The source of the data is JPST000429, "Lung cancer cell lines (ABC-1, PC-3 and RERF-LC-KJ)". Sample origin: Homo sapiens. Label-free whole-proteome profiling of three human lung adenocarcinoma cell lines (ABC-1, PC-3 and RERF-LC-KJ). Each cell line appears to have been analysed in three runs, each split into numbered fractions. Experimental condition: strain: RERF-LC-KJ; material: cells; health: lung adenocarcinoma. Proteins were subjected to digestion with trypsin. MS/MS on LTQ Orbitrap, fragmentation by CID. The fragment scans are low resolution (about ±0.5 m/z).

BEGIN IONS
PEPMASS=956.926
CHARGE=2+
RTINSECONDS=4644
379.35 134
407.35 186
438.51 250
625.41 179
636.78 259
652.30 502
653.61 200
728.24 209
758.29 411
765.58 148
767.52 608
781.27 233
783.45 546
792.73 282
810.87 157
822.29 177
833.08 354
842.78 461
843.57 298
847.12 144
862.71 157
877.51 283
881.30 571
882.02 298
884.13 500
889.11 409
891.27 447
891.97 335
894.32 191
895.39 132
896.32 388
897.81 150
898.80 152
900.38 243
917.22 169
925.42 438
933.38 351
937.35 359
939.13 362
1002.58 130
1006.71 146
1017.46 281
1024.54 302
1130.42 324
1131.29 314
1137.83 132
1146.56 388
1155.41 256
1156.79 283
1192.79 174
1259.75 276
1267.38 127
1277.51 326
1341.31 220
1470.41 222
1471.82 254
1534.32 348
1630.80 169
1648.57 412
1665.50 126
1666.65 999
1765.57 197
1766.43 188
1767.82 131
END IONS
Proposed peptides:
1. AAQTAEDAMQIM(ox)EQMTK: fairly high
2. AAQTAEDAMQIMEQM(ox)TK: very low
Modifications: oxidation on M12
Calculated mass: 1911.8376 Da
Cleavages seen: 10 of 16
Protein: CAP-Gly domain-containing linker protein 1 (CLIP1, P30622)
Neutral mass: 1911.837 Da
Residues whose order the peaks leave open: A1-Q3, T4-A5, D7-A8, E13-Q14, T16-K17
Fragment ions (best match): 379.35 [y3], 758.29 [b8], 783.45 [y6], 822.29 [y14(2+)], 889.11 [b9], 896.32 [y7], 1017.46 [b10], 1024.54 [y8], 1130.42 [b11], 1155.41 [y9], 1277.51 [b12], 1341.31 [y11], 1470.41 [y12], 1665.50 [b15]